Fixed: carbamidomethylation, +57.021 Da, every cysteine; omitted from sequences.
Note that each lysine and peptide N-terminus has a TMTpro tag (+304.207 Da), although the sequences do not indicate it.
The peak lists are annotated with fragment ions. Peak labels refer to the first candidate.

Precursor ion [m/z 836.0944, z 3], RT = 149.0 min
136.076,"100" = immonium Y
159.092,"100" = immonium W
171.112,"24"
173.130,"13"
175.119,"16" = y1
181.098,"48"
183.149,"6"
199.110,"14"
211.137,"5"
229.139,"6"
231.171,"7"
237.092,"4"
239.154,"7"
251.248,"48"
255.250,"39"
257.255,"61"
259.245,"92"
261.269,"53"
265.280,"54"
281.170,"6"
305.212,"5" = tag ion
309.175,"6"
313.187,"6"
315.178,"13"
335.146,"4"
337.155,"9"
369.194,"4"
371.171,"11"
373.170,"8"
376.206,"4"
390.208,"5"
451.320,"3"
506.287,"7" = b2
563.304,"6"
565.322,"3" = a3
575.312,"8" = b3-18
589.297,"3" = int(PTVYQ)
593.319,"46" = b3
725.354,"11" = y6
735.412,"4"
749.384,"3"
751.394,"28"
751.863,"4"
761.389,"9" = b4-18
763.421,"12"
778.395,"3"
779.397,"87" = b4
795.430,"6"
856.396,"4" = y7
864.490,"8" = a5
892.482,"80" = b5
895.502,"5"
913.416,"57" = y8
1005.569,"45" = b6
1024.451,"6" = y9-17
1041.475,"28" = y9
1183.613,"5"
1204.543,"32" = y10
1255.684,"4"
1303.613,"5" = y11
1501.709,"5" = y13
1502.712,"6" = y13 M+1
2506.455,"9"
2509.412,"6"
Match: SNSWILPTVYQGMYNATTR (very high)
Modifications: only the fixed ones | Chemical formula: C106[13C]7H173N27[15N]2O33S | Calculated mass: 2505.2647 Da | Mass error: -1.3 ppm | Bond coverage: 12 of 18 | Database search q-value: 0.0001 | Order taken from the database: S1-N2, P7-T8, Y14-T18

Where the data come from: The sample originates from Cricetulus griseus. Sample conditions: run type: fraction series; strain: CHO-K1 GS; material: cells; extract: tryptic peptides, high pH reversed-phase fraction; fraction: fraction 4. The sample was digested using trypsin. The instrument was timsTOF Pro.